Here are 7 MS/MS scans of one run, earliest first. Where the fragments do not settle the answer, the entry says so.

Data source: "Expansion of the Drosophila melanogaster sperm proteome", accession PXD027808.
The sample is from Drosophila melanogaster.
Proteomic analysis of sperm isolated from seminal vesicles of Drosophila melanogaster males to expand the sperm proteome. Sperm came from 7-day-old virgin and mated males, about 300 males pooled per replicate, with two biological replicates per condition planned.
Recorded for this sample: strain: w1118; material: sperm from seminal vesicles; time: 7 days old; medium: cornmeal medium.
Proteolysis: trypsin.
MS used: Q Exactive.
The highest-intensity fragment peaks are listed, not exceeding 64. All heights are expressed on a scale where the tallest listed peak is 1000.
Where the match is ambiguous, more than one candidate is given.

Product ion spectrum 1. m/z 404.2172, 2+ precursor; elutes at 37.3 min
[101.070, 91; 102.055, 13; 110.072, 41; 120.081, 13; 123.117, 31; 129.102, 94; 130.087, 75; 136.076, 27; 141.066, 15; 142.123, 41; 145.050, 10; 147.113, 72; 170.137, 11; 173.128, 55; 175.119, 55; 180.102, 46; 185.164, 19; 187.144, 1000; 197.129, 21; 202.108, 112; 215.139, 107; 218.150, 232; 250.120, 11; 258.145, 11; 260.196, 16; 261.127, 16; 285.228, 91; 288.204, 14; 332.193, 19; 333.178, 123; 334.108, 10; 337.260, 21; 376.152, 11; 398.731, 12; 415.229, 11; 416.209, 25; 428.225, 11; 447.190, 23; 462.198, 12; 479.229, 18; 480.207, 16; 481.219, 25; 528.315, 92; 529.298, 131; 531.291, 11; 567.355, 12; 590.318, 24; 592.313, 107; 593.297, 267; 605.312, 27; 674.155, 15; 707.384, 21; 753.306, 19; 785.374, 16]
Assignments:
mz,ion
129.102,y1-H2O
130.087,y1-NH3
147.113,y1
187.144,a2
197.129,b2-H2O
215.139,b2
218.150,y2
261.127,internal-LM[Oxidation]
333.178,y3
334.108,internal-M[Oxidation]N[Deamidated]A
376.152,internal-LM[Oxidation]N[Deamidated]
447.190,internal-LM[Oxidation]N[Deamidated]A
462.198,y4-H2O
529.298,y5-CH4SO
593.297,y5
Possible sequences:
#1 TILM[Oxidation]N[Deamidated]AK, fairly confident, 95%
Elemental formula: C34H62N8O12S
Source protein: Male fertility factor kl5 (kl-5, Q5LJN5)

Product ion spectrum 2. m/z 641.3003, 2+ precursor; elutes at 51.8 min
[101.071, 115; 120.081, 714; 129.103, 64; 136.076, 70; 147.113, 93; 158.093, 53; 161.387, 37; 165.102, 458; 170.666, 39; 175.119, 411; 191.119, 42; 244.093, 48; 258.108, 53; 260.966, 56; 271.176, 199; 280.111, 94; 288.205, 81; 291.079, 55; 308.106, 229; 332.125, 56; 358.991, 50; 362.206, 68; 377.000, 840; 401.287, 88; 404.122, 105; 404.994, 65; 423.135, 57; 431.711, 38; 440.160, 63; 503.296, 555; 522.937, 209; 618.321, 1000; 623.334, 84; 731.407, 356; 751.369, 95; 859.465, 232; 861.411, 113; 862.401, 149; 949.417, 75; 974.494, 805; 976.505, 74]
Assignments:
mz,ion
101.071,imm(Q)
120.081,imm(F)
158.093,y1-NH3
175.119,y1
244.093,internal-DQ
271.176,y2-NH3
280.111,a2
288.205,y2
308.106,b2
404.122,internal-C[Carbamidomethyl]DQ
423.135,b3
503.296,y4
618.321,y5
731.407,y6
859.465,y7
974.494,y8
Possible sequences:
#1 FC[Carbamidomethyl]DQIN[Deamidated]SQLR, confident, 99%
Elemental formula: C53H84N16O19S
Source protein: Dynein-1, subspecies f (Dhc98D, Q9VAV5)

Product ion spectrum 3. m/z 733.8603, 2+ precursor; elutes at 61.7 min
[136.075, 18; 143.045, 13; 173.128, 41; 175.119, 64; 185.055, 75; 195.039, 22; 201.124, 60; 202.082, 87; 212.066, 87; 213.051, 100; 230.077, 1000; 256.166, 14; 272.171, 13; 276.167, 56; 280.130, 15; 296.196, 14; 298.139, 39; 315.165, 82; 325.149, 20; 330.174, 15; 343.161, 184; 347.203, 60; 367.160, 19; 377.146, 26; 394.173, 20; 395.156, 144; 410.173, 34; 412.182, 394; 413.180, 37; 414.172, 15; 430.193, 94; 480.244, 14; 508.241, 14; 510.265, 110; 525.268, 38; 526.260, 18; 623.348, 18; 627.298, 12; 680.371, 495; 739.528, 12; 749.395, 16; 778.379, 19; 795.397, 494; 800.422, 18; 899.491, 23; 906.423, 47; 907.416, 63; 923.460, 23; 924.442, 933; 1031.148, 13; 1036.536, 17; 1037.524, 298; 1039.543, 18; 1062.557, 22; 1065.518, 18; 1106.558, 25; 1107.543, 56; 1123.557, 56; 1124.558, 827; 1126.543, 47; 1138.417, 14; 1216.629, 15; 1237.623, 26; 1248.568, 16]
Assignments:
mz,ion
136.075,imm(Y)
173.128,internal-IS-CO
175.119,y1
201.124,internal-IS
202.082,a2
212.066,b2-H2O
213.051,b2-NH3
230.077,b2
276.167,y2
315.165,a3
325.149,b3-H2O
330.174,y3-NH3
343.161,b3
347.203,y3
412.182,b4-H2O
430.193,b4
510.265,y4
525.268,b5-H2O
623.348,y5
680.371,y6
778.379,y7-NH3
795.397,y7
906.423,y8-H2O
907.416,y8-NH3
924.442,y8
1037.524,y9
1124.558,y10
Possible sequences:
#1 DNISIEN[Deamidated]GIYATR, confident, 99%
Elemental formula: C62H99N17O24
Source protein: Dynein heavy chain at 16F (Dhc16F, Q9VWZ3)

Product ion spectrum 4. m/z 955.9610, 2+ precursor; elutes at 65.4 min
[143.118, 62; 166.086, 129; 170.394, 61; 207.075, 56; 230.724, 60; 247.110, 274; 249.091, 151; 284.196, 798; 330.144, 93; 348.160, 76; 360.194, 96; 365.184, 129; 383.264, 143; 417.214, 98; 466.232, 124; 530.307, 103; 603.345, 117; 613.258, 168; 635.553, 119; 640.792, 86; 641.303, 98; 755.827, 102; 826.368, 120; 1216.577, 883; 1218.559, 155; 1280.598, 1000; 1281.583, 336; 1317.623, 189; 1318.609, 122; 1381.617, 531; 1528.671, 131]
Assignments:
mz,ion
143.118,a2
247.110,internal-VM[Oxidation]
249.091,internal-M[Oxidation]T
284.196,b3
330.144,internal-VM[Oxidation]T-H2O
348.160,internal-VM[Oxidation]T
360.194,internal-IVM[Oxidation]
383.264,b4
530.307,b5
613.258,y5
640.792,y11 2+
755.827,y13-H2O 2+
826.368,y7
1280.598,y11
1381.617,y12
1528.671,y13
Possible sequences:
#1 GIIVM[Oxidation]TPDLENVMTAM[Dioxidation]K, doubtful, 20%
#2 GIIVM[Oxidation]TPDLENVM[Dioxidation]TAMK, doubtful, 20%
#3 another sequence or form, tentative, 60%

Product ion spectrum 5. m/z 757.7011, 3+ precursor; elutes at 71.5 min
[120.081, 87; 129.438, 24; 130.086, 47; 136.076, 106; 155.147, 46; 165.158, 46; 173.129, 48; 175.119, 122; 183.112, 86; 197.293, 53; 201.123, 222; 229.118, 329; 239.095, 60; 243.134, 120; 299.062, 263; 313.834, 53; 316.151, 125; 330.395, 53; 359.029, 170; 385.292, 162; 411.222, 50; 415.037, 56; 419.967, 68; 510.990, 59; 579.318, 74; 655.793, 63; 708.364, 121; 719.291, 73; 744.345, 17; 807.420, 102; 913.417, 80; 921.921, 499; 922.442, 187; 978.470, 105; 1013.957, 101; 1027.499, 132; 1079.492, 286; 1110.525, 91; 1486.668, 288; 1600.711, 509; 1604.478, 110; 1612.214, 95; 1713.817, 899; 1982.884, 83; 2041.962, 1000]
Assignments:
mz,ion
136.076,imm(Y)
175.119,y1
201.123,a2
229.118,b2
243.134,internal-LE
316.151,b3
411.222,b4-H2O
579.318,y4
708.364,y5
807.420,y6
913.417,y15-NH3 2+
921.921,y15 2+
922.442,y7
978.470,y16 2+
1079.492,y18 2+
1110.525,y9
1486.668,y12
1600.711,y13
1713.817,y14
Possible sequences:
#1 LDSLEINPEQSTDVEYLQR with a sodium ion in place of a proton (+21.982 Da) (unlocalised), fairly confident, 90%

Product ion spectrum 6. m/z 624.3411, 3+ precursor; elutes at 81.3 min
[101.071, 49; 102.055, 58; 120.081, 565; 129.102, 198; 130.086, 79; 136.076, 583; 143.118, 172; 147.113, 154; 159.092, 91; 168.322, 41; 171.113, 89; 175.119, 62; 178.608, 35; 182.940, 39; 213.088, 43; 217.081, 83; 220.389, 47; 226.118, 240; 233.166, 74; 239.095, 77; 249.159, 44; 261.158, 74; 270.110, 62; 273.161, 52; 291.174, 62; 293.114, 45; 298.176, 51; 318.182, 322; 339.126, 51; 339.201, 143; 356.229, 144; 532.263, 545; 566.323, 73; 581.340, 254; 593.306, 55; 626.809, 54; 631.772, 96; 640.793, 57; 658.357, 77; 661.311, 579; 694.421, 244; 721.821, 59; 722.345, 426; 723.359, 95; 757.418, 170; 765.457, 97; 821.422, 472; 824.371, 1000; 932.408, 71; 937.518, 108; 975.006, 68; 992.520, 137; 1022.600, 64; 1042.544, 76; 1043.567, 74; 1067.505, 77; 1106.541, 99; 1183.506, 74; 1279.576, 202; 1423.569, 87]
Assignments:
mz,ion
101.071,imm(Q)
102.055,imm(E)
129.102,y1-H2O
130.086,y1-NH3
147.113,y1
159.092,imm(W)
291.174,b5 2+
339.201,b3-NH3
356.229,b3
566.323,b11-H2O 2+
581.340,b5
593.306,y4
658.357,y5-CH4SO
694.421,b6
722.345,y5
765.457,b7
821.422,y6
937.518,b9
1106.541,y9
Possible sequences:
#1 KINPQLAN[Deamidated]GLVEM[Oxidation]WLK, fairly confident, 90%
Elemental formula: C85H139N21O24S
Source protein: Dynein, axonemal, heavy chain 3, isoform D (Dnah3, Q9VZ77)

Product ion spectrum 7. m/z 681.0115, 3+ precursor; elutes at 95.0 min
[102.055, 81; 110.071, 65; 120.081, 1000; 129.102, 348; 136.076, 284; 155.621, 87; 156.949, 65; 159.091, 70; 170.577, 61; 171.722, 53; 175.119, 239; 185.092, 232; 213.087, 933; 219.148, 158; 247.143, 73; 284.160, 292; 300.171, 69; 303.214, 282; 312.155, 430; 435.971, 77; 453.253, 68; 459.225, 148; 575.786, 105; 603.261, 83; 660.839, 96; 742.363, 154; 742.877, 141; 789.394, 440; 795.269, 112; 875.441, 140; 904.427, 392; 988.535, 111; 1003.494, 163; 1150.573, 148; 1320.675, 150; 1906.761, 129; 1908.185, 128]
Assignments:
mz,ion
102.055,imm(E)
120.081,imm(F)
136.076,imm(Y)
159.091,imm(W)
175.119,y1
185.092,a2
213.087,b2
219.148,internal-VF-CO
247.143,internal-VF
284.160,a3
303.214,y2
312.155,b3
459.225,b4
575.786,y10 2+
660.839,y12 2+
742.363,y13 2+
789.394,y7
904.427,y8
1003.494,y9
1150.573,y10
1320.675,y12
Possible sequences:
#1 [Delta:H(2)C(2)]-EGVFVYGLFVDGAGWDKR, fairly confident, 90%
Source protein: Male fertility factor kl3 (kl-3, A8Y5B7)